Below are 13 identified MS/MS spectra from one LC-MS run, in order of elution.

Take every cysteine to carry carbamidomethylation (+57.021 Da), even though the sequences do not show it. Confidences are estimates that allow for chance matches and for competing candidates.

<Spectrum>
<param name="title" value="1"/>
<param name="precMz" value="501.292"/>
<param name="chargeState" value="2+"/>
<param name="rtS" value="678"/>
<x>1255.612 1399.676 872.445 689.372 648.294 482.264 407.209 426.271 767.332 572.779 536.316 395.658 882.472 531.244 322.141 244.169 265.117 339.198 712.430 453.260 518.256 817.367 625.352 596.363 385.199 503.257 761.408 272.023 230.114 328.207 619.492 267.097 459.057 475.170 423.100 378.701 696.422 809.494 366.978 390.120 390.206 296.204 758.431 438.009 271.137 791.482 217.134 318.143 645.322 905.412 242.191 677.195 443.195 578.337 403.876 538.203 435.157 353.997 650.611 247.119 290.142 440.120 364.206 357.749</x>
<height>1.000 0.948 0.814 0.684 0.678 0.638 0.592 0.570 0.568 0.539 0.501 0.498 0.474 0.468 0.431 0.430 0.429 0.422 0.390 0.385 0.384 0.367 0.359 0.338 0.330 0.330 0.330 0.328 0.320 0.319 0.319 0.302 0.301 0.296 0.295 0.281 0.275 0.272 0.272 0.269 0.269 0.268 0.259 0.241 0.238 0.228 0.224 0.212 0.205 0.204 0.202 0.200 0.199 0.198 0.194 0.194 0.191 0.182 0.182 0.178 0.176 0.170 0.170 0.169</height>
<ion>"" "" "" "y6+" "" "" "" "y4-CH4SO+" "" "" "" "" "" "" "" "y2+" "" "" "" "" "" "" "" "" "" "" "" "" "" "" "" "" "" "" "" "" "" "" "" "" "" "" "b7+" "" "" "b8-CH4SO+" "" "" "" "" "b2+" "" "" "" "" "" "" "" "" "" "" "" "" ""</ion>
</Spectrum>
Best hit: KLAAQM(ox)VPK (90%)
Chemical formula: C44H80N12O12S; Explained intensity: 10%

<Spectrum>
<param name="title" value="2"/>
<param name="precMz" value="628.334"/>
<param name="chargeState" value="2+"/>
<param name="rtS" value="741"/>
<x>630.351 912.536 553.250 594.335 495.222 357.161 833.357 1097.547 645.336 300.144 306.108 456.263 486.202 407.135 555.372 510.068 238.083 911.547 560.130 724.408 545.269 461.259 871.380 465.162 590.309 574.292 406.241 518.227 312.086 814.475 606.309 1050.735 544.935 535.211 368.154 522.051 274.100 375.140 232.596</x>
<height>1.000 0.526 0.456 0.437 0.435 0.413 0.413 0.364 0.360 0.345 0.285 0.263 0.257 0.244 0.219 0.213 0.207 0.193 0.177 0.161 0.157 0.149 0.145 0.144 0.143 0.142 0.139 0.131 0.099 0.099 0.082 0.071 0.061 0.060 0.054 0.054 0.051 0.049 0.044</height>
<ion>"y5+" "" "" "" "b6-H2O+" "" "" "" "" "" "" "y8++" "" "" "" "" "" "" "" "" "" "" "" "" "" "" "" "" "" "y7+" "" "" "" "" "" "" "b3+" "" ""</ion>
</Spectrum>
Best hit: EGSAPALPETKR (90%)
Chemical formula: C53H90N16O19; Explained intensity: 21%

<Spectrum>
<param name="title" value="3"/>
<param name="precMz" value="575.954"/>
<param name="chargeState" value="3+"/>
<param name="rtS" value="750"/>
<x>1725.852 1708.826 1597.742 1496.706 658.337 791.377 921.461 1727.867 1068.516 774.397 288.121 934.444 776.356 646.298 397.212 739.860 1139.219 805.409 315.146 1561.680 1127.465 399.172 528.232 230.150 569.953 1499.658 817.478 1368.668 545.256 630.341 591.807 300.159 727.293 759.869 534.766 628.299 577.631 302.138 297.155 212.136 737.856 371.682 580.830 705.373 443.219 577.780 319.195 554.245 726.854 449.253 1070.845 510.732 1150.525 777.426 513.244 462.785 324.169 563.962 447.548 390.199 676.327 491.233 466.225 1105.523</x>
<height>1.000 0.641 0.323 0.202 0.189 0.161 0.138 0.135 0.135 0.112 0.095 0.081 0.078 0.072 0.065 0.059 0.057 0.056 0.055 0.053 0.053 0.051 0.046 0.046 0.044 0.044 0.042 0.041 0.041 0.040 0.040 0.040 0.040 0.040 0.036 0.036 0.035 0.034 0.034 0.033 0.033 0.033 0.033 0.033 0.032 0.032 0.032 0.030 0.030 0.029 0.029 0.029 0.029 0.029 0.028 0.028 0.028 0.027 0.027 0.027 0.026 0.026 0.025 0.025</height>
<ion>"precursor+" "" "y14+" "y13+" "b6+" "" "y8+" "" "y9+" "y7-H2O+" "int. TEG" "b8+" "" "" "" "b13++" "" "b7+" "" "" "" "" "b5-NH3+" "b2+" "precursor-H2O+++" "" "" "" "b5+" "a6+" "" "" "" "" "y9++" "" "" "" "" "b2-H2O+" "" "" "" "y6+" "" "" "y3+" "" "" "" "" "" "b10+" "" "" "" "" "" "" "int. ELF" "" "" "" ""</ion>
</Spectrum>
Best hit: KTEGELFESEKEATK (99%)
Chemical formula: C74H120N18O29; Explained intensity: 54%; Species: Triticum aestivum

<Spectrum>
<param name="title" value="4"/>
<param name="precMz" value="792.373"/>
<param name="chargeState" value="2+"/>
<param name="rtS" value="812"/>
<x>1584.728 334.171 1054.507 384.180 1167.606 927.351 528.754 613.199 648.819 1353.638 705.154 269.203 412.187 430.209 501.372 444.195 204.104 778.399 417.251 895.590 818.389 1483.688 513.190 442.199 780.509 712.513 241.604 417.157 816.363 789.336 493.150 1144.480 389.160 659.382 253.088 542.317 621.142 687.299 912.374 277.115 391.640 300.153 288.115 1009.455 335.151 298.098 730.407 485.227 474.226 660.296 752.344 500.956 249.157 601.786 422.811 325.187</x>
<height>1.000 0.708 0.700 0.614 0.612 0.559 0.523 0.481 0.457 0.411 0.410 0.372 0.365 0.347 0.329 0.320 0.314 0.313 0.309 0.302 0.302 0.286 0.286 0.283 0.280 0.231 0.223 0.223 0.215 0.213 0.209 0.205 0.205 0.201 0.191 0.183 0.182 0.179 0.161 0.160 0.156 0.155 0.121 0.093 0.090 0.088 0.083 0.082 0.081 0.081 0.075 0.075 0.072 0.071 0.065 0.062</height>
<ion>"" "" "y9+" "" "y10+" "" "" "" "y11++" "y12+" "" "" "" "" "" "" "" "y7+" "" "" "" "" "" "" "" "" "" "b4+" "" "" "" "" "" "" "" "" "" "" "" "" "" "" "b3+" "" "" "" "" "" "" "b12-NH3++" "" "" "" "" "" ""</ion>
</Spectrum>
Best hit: TEGELFESDKEATK (90%)
Chemical formula: C67H106N16O28; Explained intensity: 19%

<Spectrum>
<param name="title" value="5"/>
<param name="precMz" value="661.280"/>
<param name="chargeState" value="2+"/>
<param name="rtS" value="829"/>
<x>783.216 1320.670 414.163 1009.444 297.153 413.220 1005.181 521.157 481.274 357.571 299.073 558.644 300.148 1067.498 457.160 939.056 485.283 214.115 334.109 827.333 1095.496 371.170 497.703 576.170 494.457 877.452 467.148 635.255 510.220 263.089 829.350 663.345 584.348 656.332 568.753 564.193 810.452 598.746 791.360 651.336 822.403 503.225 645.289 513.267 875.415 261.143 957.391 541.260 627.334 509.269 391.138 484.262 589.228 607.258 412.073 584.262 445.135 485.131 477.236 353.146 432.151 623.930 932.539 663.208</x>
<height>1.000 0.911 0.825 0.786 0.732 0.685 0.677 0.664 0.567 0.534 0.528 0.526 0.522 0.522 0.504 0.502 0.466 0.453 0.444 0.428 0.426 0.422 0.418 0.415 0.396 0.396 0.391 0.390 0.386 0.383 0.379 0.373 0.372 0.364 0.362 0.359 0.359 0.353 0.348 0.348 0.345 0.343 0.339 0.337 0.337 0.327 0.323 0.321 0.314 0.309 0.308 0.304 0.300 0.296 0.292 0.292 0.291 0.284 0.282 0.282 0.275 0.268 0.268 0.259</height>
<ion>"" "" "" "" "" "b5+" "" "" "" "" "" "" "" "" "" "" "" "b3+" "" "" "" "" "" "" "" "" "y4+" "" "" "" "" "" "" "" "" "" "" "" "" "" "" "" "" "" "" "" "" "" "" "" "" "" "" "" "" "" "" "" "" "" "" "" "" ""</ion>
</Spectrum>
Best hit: AAAQAALEEM(ox)DAD (90%)
Chemical formula: C52H84N14O24S; Explained intensity: 6%

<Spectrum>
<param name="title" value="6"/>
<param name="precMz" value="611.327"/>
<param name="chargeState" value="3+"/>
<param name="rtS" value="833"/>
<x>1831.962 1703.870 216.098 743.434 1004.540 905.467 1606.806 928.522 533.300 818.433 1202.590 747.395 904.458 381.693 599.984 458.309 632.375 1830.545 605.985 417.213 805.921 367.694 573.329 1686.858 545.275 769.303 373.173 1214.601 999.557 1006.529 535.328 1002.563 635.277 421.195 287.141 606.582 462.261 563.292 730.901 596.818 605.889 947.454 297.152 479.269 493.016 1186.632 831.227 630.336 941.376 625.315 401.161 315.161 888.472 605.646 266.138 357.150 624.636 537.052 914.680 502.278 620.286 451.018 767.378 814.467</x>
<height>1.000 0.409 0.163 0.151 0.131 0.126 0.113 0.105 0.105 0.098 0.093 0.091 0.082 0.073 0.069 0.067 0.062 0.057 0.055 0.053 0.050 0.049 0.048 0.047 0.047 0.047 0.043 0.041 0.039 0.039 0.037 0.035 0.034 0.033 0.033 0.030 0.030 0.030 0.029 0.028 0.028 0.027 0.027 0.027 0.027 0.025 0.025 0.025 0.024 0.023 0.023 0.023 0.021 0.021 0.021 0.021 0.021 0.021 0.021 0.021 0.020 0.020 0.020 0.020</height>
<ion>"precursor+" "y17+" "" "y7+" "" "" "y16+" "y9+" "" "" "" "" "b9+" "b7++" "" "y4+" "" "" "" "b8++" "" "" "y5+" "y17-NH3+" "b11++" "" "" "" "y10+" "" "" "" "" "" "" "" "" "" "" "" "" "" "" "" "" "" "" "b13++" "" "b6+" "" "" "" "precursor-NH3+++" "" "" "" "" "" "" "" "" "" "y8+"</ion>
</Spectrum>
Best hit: KPAEQAHAANAGLDIAVR (99%)
Chemical formula: C78H130N26O25; Explained intensity: 53%

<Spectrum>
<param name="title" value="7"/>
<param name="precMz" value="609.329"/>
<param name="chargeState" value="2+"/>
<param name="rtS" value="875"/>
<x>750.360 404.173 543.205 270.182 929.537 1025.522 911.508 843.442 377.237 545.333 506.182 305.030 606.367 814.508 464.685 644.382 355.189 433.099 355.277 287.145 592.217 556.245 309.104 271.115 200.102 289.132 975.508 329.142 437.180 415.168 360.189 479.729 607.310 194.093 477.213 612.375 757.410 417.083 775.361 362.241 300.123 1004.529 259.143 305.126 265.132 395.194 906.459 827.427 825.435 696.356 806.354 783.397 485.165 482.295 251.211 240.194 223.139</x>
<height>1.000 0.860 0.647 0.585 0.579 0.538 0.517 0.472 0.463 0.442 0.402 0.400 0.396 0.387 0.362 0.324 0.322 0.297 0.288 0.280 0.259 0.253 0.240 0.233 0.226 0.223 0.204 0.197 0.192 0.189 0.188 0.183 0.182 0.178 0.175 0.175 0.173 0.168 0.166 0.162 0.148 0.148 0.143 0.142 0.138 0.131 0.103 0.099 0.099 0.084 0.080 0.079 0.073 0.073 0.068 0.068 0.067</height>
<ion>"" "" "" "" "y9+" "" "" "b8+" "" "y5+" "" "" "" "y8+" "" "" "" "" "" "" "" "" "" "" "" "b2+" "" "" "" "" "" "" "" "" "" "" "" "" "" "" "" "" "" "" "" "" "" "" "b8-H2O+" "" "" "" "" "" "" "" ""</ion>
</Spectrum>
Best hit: CKDGIVLGVEK (90%)
Chemical formula: C52H92N14O17S; Explained intensity: 14%

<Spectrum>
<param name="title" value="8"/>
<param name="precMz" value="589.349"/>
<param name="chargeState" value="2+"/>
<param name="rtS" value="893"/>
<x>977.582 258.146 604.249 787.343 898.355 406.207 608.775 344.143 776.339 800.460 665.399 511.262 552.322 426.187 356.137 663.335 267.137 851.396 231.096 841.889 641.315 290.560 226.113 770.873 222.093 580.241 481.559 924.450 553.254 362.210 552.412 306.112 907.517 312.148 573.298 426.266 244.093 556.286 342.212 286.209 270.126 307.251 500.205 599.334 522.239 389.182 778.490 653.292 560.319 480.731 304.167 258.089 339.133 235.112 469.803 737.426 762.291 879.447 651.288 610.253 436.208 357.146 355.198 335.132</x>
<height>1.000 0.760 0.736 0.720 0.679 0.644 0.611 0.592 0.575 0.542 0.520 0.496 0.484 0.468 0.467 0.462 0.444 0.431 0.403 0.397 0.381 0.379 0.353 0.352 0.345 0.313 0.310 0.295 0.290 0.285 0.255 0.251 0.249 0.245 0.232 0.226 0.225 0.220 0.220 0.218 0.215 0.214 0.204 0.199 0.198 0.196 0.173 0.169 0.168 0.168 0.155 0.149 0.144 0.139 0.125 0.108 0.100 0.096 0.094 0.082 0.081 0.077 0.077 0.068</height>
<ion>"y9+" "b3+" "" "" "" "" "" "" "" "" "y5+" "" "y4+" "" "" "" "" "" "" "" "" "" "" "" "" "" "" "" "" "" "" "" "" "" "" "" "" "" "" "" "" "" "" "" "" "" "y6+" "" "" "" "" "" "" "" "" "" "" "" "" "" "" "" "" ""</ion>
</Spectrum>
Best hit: SLGAAIIYNKK (90%)
Chemical formula: C54H92N14O15; Explained intensity: 14%

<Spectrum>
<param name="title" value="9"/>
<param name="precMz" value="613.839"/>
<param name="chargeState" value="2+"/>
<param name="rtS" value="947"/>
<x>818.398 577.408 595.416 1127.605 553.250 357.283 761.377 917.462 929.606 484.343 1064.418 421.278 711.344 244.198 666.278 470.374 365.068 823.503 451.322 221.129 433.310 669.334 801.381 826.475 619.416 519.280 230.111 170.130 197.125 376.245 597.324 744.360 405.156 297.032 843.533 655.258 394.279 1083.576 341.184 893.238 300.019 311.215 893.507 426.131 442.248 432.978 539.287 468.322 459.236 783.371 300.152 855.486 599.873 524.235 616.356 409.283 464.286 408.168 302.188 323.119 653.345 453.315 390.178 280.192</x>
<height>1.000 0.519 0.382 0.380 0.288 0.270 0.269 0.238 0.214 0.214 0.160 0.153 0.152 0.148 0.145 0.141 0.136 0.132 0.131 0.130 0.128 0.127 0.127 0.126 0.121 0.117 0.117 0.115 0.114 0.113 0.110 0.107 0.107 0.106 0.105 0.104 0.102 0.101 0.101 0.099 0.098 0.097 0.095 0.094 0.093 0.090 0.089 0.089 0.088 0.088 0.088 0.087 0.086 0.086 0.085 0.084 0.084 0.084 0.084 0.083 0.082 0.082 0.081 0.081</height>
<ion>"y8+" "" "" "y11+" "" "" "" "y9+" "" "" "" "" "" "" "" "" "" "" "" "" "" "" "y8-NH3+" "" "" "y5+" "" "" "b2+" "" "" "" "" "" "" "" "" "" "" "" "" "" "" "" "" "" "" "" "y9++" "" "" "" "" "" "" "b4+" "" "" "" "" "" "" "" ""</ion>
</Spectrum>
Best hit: VPIVPSDGSISR (90%)
Chemical formula: C53H91N15O18; Explained intensity: 22%

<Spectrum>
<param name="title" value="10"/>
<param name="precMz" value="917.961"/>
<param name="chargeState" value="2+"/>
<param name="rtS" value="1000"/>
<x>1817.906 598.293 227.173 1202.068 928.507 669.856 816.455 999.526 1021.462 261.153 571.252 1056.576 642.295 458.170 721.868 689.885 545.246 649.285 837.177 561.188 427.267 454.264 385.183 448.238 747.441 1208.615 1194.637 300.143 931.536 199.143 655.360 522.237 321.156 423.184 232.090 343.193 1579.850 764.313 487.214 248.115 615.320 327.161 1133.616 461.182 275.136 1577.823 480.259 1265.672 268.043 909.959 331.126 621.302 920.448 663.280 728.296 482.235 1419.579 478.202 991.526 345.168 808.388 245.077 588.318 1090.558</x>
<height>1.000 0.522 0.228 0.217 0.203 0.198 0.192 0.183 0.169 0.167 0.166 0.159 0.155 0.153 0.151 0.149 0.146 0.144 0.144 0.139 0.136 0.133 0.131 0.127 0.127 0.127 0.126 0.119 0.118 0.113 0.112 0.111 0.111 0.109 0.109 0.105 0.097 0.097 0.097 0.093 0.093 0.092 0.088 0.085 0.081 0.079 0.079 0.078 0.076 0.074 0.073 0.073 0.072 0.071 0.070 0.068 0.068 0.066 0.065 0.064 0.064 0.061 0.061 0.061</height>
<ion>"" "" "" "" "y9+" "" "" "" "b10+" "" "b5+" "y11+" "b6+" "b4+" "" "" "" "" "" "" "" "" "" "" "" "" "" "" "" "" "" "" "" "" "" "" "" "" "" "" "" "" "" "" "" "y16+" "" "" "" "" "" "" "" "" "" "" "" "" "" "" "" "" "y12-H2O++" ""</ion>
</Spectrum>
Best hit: CPAELAHGANAGLDIAVR (90%)
Chemical formula: C77H127N25O25S; Explained intensity: 13%

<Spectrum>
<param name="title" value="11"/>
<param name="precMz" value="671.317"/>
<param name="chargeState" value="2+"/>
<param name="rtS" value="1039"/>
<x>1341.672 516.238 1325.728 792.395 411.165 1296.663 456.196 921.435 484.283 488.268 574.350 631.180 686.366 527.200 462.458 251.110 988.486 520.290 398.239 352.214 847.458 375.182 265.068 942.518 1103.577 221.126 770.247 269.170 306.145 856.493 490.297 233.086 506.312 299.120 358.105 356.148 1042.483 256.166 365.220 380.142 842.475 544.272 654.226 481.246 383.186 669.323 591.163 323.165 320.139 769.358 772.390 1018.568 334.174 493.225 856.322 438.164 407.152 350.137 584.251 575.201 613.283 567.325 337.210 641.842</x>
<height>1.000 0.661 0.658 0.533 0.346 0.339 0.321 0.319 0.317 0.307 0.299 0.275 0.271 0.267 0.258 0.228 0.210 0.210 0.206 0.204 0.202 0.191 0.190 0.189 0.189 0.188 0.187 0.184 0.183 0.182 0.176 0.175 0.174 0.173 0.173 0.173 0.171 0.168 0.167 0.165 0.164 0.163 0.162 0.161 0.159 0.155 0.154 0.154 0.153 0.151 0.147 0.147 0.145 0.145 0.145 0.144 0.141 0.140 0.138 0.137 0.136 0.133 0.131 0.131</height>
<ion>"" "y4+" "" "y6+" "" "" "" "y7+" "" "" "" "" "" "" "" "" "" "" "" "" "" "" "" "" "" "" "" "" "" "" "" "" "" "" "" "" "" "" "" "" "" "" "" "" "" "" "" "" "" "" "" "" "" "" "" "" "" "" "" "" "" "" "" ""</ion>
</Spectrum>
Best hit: GLSYEYLPEDR (90%)
Chemical formula: C60H88N14O21; Explained intensity: 11%

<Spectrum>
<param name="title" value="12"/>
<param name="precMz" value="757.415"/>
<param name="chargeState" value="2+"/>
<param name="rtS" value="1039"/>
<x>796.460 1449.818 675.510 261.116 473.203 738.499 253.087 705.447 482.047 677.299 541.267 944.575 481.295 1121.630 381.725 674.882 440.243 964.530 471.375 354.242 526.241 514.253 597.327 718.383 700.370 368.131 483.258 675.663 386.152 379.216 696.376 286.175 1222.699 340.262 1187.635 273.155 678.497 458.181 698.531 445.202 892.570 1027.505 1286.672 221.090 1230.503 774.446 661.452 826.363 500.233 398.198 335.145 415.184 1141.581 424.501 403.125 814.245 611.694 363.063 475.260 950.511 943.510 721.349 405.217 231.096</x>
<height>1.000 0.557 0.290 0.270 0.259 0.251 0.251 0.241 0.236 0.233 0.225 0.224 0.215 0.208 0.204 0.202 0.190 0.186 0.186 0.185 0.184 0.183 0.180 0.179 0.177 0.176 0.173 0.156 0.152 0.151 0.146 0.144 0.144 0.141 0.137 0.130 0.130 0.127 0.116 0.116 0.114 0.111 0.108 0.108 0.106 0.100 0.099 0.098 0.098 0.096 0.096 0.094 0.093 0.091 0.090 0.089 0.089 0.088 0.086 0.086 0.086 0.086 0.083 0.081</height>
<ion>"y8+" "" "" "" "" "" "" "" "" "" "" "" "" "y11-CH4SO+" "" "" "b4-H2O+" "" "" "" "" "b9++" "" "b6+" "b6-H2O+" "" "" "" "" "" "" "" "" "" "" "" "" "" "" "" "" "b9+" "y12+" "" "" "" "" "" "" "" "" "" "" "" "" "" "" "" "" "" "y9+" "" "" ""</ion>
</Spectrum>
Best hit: KVTELM(ox)PPDLGLGK (90%)
Chemical formula: C67H116N16O21S; Explained intensity: 21%

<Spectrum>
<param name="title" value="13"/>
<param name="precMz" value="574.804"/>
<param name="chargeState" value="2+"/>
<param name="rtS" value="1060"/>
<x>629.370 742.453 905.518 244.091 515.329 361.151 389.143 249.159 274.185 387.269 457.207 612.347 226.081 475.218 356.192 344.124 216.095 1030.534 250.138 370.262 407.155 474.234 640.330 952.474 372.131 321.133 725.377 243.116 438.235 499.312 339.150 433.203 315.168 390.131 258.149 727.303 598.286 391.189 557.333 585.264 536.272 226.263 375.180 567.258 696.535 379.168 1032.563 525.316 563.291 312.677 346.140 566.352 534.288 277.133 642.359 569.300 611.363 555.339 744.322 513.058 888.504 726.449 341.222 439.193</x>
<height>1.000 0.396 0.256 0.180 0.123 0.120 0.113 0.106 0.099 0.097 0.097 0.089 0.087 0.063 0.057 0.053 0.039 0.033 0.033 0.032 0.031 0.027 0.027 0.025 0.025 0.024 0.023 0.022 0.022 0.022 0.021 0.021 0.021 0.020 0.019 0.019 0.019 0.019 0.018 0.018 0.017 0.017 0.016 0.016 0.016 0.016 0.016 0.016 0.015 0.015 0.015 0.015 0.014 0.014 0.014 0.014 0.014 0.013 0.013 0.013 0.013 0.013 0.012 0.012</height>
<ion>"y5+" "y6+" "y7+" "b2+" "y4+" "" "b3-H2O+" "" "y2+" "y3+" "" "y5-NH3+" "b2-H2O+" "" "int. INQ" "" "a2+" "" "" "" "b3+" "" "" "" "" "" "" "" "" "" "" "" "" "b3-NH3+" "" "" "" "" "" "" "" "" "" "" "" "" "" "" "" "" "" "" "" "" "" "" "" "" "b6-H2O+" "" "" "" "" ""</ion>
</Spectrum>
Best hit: ENYINQLVR (99%)
Chemical formula: C50H81N15O16; Explained intensity: 67%

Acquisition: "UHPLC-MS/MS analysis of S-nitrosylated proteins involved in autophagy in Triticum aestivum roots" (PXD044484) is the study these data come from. organism=Triticum aestivum. The study examines protein S-nitrosylation in wheat roots during induced autophagy. Roots were incubated in water (control), antimycin A, potassium nitrite or S-nitrosoglutathione, and gel bands reacting with anti-S-nitrosocysteine antibodies were cut and identified by bottom-up proteomics. Experimental condition: strain: Kazanskaya Yubileinaya; material: root tips; extract: water-soluble proteins, in-gel trypsin digest of excised gel band. Proteins were proteolysed with trypsin. What were the spectra measured on? timsTOF Pro 2.